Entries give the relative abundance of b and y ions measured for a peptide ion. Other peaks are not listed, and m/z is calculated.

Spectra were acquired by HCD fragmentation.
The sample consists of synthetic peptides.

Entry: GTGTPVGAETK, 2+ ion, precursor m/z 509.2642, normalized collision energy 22
159.076;15 b2
248.160;4 y2
317.146;46 b4
351.195;18 y7++
377.203;2 y3
401.719;4 y8++
430.230;3 y9++
505.262;8 y5
513.267;3 b6
604.330;2 y6
701.383;100 y7
770.368;1 b9
802.430;3 y8
859.452;20 y9

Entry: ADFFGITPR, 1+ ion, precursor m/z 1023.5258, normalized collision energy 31
175.119;5 y1
272.172;10 y2
334.140;6 b3
538.230;14 b5
651.314;7 b6
752.361;7 b7
837.462;100 y7
952.489;3 y8

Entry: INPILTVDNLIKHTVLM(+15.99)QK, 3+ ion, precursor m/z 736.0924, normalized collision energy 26
147.113;2 y1
228.134;25 b2
325.187;5 b3
436.737;2 y7++
438.271;5 b4
551.355;2 b5
670.890;2 y11++
728.403;2 y12++
736.435;100 b13++
777.937;5 y13++
828.461;20 y14++
872.466;2 y7
885.003;30 y15++
941.545;6 y16++
990.072;70 y17++
1047.093;4 y18++

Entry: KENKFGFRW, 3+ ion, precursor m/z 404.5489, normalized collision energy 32
205.097;7 y1
258.145;2 b2
361.198;10 y2
372.188;6 b3
420.729;3 y6++
477.751;3 y7++
500.283;4 b4
508.267;14 y3
542.272;4 y8++
565.288;100 y4
712.357;46 y5
840.452;6 y6